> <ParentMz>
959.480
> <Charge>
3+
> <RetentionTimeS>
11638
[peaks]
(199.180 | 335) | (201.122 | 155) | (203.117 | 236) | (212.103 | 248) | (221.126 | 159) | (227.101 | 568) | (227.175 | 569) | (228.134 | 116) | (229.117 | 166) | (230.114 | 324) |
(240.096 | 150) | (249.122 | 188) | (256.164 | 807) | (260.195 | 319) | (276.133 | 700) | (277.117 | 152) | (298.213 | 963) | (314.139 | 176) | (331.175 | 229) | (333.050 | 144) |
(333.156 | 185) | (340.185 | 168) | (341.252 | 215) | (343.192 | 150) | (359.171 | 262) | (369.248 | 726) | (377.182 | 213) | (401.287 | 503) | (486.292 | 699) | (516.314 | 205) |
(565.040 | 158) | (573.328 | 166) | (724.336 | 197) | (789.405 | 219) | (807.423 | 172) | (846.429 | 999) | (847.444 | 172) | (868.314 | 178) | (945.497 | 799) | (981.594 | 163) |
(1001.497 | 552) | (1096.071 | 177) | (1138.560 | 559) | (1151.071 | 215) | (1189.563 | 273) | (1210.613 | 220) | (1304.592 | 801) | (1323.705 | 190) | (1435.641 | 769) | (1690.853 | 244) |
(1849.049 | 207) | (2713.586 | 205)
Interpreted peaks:
y2 +IK	260.195
y4 +PE	486.292
y5 +S	573.328
y7 +YA	807.423
y9 +GH	1001.497
y10 +H	1138.560
b3 +AGT	230.114
b4 +F	377.182
y7-H2O	789.405
b3-H2O	212.103
b4-H2O	359.171
internal QFG	333.156
internal PEI	340.185
Hits:
1. AGTFQAFEQFGQQLLAHGHYASPEIK at M+1: more likely than not
2. AGTFQAFEQFGQQ(+0.98)LLAHGHYASPEIK: less likely
3. AGTFQAFEQFGQ(+0.98)QLLAHGHYASPEIK: less likely
4. AGTFQAFEQ(+0.98)FGQQLLAHGHYASPEIK: less likely
Another precursor seems to contribute: LLAALMDDEVGSGEDLLR, 2+, precursor 958.98. Ions: b2 227.175, b3 298.213, b4 369.248, y3 401.287, y4 516.314, y8 846.429, y9 945.497, y11 1189.563, y12 1304.592, y13 1435.641

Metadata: Sample from Homo sapiens. Experimental condition: material: colon mucosa biopsy (sigmoid); clinical group: ulcerative colitis (non-inflamed tissue); method: nanoLC C18, Q Exactive Plus, positive DDA, label-free. The digest was prepared with trypsin. Precursor fragmentation: HCD.